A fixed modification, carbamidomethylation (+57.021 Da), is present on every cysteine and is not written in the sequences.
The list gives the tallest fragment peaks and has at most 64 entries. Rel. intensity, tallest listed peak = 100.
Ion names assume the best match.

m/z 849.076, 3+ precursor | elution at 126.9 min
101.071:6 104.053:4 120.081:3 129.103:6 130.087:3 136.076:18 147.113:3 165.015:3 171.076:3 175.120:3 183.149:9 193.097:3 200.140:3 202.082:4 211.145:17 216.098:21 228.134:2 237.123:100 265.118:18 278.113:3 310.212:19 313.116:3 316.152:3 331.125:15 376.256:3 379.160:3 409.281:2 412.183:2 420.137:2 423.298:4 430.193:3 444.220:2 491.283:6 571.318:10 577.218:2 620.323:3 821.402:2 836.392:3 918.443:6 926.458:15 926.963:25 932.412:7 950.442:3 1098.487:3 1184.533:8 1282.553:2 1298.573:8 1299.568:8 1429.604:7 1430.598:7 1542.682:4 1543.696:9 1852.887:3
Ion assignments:
147.113 y(1)
376.256 y(3)
491.283 y(4)
620.323 y(5)
836.392 y(7)
950.442 y(8)
1184.533 y(10)
1298.573 y(11)
1429.604 y(12)
1542.682 y(13)
821.402 y(14)^2+
926.458 y(16)^2+
265.118 b(2)
379.160 b(3)
129.103 y(1)-H2O
130.087 y(1)-NH3
577.218 b(5)-H2O
237.123 a(2)
183.149 internal PL-CO
202.082 internal NS
211.145 internal PL
216.098 internal NT
278.113 internal YN
310.212 internal VPL
316.152 internal TDV
331.125 internal NTD
409.281 internal VPLV
423.298 internal PLVL
430.193 internal NTDV
104.053 Imm-M
120.081 Imm-F
136.076 Imm-Y
926.963 y(16)^2+ 13C
1299.568 y(11) 13C
1430.598 y(12) 13C
Best candidate: TYNTDVPLVLMNSFNTDEDTKK 0.99
Modifications: none | Elemental formula: C110H173N27O40S | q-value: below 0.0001 | Protein: UTP--glucose-1-phosphate uridylyltransferase (UGP2, Q16851) | Stretches of unproven order: T1-Y2, T4-V6, P7-L8, S13-F14, T16-D17, T20-K21

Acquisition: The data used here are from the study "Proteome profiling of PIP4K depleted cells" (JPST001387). Species: Homo sapiens. The proteins were cleaved with trypsin. Note that the instrument was Q Exactive.